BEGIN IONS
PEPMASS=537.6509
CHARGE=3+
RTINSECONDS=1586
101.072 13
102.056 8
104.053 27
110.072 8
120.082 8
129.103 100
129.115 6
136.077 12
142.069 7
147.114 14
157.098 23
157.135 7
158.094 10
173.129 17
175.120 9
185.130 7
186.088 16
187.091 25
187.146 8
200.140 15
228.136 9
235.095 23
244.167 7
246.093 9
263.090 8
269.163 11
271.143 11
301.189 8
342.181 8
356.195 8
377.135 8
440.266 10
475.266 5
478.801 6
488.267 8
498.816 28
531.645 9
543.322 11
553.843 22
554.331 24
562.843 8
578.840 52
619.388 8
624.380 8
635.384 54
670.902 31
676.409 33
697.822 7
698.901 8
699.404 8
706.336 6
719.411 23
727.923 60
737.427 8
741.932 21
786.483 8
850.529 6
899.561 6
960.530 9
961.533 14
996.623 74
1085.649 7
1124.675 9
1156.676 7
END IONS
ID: no peptide assigned

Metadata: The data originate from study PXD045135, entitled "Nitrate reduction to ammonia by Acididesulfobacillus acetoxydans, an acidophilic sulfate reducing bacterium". Sampled organism(s): Acididesulfobacillus acetoxydans. Conditions of this sample: strain: DSM 29876; material: cells; medium: anoxic basal medium with glycerol and yeast extract; time: mid-exponential phase; treatment: sulfate as electron acceptor (20 mM sulfate). Proteins were proteolysed with trypsin. Instrument used: Orbitrap Exploris 480. Fragmentation used: HCD.